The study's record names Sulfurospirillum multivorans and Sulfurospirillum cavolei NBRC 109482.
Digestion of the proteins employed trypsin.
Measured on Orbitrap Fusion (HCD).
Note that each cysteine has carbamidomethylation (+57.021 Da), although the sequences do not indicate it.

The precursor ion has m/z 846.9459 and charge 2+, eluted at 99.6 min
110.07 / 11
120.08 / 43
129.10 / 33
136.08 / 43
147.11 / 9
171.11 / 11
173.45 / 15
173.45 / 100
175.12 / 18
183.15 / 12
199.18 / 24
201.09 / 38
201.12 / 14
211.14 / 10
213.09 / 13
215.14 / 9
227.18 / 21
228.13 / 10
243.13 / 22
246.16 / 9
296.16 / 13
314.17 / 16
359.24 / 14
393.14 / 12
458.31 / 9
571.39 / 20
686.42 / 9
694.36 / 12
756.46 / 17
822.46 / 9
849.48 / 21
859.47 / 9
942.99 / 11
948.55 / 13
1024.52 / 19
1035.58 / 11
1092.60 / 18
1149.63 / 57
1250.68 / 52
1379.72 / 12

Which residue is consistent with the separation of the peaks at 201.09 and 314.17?
Subtraction gives 113.08, which matches the residue mass of leucine or isoleucine (L/I) (113.08).

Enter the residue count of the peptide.
Peptide length = 16 residues.

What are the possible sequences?
EALETGGSVYDIVLAR [0.99]

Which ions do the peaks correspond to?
[(136.08, "imm. Y"), (175.12, "y1"), (201.09, "b2"), (215.14, "internal LE-CO"), (243.13, "internal LE"), (246.16, "y2"), (296.16, "b3-H2O"), (314.17, "b3"), (359.24, "y3"), (458.31, "y4"), (571.39, "y5"), (686.42, "y6"), (849.48, "y7"), (948.55, "y8"), (1035.58, "y9"), (1092.60, "y10"), (1149.63, "y11"), (1250.68, "y12"), (1379.72, "y13")]

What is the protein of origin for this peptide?
Aspartate ammonia-lyase (aspA2, A0AA86E0R0, Sulfurospirillum multivorans), residues 427 to 442.

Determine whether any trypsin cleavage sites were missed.
None.

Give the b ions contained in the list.
b2 and b3.